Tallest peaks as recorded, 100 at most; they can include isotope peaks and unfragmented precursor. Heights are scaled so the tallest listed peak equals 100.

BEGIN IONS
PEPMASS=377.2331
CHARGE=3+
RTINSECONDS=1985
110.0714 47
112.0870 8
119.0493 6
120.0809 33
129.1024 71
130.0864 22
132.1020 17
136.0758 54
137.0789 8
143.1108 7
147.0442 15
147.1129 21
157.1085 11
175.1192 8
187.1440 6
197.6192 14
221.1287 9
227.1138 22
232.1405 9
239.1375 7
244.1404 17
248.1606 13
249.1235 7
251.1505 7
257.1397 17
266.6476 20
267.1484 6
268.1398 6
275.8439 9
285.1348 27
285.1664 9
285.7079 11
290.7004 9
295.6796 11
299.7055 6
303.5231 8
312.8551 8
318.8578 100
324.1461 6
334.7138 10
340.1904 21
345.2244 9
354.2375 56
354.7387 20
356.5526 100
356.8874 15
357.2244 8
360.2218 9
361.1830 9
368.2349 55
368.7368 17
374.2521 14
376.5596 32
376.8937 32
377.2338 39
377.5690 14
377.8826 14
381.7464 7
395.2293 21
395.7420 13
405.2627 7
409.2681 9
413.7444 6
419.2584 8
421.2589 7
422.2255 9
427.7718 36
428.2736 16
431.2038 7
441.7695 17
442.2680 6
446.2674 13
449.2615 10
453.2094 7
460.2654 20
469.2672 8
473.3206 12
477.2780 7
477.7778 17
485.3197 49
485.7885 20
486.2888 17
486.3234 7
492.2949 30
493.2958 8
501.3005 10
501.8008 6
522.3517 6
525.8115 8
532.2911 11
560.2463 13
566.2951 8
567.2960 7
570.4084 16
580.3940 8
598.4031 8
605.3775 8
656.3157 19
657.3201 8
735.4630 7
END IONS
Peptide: SRLKIHFTK
Estimated probability: 99%
Formula: C52H88N16O12
Calculated mass: 1128.6768 Da
Error: +0.6 ppm
Intensity explained: 35%
Bonds covered: 6 of 8
Protein match: Peroxisomal membrane protein PEX13 (PEX13, Q92968)
Position in protein: 169-177
Residues the ladder does not order: S1-R2, L3-K4
Interpreted peaks:
imm H 110.07
imm R-NH3 112.09
imm F 120.08
y1-H2O 129.10
y1-NH3 130.09
y1 147.11
b2-NH3 227.11
b2 244.14
y2 248.16
y4²⁺ 266.65
y4²⁺ M+1 267.15
b5-H2O²⁺ 290.70
b5²⁺ 299.71
b6²⁺ 368.23
b6²⁺ M+1 368.74
precursor³⁺ 377.23
precursor³⁺ M+1 377.57
y3 395.23
b7²⁺ 441.77
b7²⁺ M+1 442.27
b4 485.32
b4 M+1 486.32
b8²⁺ 492.29
y4 532.29
a5 570.41
b5-H2O 580.39
b5 598.40
b6 735.46

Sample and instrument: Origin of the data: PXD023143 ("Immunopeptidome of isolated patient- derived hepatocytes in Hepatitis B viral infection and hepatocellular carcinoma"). Origin (species): Homo sapiens. Conditions of this sample: extract: HLA-I bound peptides (immunoprecipitation). Sample preparation did not include digestion with a protease. Instrument: Orbitrap Fusion Lumos, HCD.